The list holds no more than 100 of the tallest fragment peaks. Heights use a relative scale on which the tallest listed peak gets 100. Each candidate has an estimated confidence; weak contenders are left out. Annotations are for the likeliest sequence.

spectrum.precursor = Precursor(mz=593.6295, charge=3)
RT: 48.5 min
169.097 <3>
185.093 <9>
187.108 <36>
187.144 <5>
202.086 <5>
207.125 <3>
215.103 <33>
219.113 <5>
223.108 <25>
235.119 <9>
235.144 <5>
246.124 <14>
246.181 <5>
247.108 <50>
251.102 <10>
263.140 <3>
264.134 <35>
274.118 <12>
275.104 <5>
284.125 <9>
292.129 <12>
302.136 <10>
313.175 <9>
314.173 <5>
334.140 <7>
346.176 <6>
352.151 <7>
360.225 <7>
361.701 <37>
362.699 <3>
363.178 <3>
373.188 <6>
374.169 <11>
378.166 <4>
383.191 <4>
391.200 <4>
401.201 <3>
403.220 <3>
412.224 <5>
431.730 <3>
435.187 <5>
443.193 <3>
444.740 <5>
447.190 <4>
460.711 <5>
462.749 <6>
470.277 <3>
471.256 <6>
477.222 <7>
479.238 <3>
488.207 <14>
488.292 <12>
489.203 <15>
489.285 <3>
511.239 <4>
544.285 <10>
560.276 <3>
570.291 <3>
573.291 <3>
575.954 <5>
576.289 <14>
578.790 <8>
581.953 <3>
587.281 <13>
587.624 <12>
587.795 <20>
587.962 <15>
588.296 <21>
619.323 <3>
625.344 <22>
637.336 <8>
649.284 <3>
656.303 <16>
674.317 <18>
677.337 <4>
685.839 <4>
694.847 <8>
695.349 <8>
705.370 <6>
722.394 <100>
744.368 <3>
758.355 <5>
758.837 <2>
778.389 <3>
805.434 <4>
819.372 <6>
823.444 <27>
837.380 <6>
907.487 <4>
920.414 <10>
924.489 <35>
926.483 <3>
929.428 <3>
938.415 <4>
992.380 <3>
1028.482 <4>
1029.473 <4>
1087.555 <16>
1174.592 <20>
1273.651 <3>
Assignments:
* 246.181 = y2 +VK
* 360.225 = y3 +N
* 488.292 = y4 +Q
* 625.344 = y5 +H
* 313.175 = y5++
* 722.394 = y6 +P
* 361.701 = y6++
* 823.444 = y7 +T
* 412.224 = y7++
* 924.489 = y8 +T
* 462.749 = y8++
* 1087.555 = y9 +Y
* 544.285 = y9++
* 1174.592 = y10 +S
* 587.795 = y10++
* 1273.651 = y11 +V
* 637.336 = y11++
* 694.847 = y12++ +D
* 744.368 = y13++ +V
* 292.129 = b2 +QY
* 391.200 = b3 +V
* 471.256 = y4-NH3
* 705.370 = y6-NH3
* 805.434 = y7-H2O
* 403.220 = y7-H2O++
* 578.790 = y10-H2O++
* 685.839 = y12-H2O++
* 274.118 = b2-H2O
* 275.104 = b2-NH3
* 373.188 = b3-H2O
* 374.169 = b3-NH3
* 488.207 = b4-H2O
* 489.203 = b4-NH3
* 587.281 = b5-H2O
* 674.317 = b6-H2O
* 837.380 = b7-H2O
* 938.415 = b8-H2O
* 758.355 = b13-H2O++
* 758.837 = b13-NH3++
* 264.134 = a2
* 587.624 = prec-H2O+++
* 587.962 = prec-NH3+++
* 169.097 = int VS-H2O
* 187.108 = int VS
* 207.125 = int PH-CO
* 215.103 = int VD
* 223.108 = int SY-CO
* 235.119 = int PH
* 235.144 = int YV-CO
* 251.102 = int SY
* 263.140 = int YV
* 284.125 = int DVS-H2O
* 302.136 = int DVS
* 314.173 = int VDV
* 334.140 = int SYT-H2O
* 352.151 = int SYT
* 363.178 = int PHQ
* 378.166 = int YVD
* 401.201 = int VDVS
* 477.222 = int PHQN
* 479.238 = int HQNV
* 576.289 = int PHQNV
* 588.296 = prec-NH3+++ isotope
* 695.349 = y12++ isotope
Putative peptide: QYVDVSYTTPHQNVK
Conf.: high
Molecular formula: C79H119N21O26; Precursor error: +1.8 ppm; Bonds covered: 12 of 14; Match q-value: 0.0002

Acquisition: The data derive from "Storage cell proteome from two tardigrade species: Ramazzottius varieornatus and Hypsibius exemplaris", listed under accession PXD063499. The study covers Ramazzottius varieornatus and Hypsibius exemplaris. Sample details: material: storage cells; treatment: starved 48 h. The digest was prepared with trypsin. Mass spectrometer: Orbitrap Exploris 480. Fragmentation method: HCD.